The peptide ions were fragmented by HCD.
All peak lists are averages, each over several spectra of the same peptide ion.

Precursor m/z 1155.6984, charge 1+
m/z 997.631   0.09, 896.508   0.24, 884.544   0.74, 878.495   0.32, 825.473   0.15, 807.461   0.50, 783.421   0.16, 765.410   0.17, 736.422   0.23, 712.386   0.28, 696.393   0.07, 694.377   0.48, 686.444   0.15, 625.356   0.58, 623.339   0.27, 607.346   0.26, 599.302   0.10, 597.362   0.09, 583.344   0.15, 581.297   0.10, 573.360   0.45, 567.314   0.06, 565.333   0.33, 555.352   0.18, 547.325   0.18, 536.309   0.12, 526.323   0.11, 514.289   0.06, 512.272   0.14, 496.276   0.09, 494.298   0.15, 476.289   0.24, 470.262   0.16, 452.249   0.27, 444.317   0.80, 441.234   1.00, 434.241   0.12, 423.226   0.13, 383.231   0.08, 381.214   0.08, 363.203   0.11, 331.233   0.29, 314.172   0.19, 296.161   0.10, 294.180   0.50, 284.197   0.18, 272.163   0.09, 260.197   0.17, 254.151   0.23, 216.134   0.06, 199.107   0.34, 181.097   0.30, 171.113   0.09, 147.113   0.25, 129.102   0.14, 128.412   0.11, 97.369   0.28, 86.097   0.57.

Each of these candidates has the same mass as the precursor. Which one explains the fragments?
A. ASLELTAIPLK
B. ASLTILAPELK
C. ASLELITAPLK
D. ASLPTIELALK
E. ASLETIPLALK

Candidate D, ASLPTIELALK. Series b and y, matched ions: 7 for A, 6 for B, 7 for C, 14 for D and 10 for E.

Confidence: very strong, 99%
Annotated peaks: 86.097 = imm L/I; 129.102 = y(1)-H2O; 147.113 = y(1); 171.113 = int. PT-CO; 181.097 = int. PT-H2O; 199.107 = int. PT; 260.197 = y(2); 272.163 = b(3); 296.161 = int. ELA-H2O; 314.172 = int. ELA; 331.233 = y(3); 441.234 = int. PTIE; 444.317 = y(4); 452.249 = b(5)-H2O; 470.262 = b(5); 555.352 = y(5)-H2O; 565.333 = b(6)-H2O; 573.360 = y(5); 583.344 = b(6); 625.356 = int. PTIELA; 686.444 = y(6); 694.377 = b(7)-H2O; 712.386 = b(7); 807.461 = b(8)-H2O; 825.473 = b(8); 878.495 = b(9)-H2O; 884.544 = y(8); 896.508 = b(9); 997.631 = y(9)